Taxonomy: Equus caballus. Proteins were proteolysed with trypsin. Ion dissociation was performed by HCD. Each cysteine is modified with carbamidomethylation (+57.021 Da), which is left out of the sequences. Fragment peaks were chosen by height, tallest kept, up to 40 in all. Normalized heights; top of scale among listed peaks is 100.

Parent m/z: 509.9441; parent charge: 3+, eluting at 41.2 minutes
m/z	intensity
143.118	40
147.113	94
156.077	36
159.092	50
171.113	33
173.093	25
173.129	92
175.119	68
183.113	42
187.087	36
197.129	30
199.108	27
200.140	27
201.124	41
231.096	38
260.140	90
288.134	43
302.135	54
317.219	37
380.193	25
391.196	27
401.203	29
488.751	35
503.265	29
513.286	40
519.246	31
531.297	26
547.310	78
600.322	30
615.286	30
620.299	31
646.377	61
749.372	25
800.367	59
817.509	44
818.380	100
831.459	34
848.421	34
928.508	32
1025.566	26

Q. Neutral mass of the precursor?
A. By the relation M = (m/z − 1.00728) × 3, M is 1526.810 Da.

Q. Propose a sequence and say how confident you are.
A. TWKSPPGQVTEAVK 0.99

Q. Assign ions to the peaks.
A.
147.113 → y1
159.092 → immonium W
260.140 → a2
288.134 → b2
302.135 → int. TEA
317.219 → y3
380.193 → int. PPGQ
401.203 → int. VTEA
503.265 → b4
513.286 → y10++
547.310 → y5
600.322 → b5
646.377 → y6
831.459 → y8
928.508 → y9
1025.566 → y10

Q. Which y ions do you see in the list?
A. y1, y3, y5, y6, y8, y9 and y10.

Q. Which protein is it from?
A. Aldo-keto reductase family 1 member B1 (AKR1B1, A0A3Q2HCD2), residues 53 to 66.

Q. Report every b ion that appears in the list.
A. b2, b4 and b5.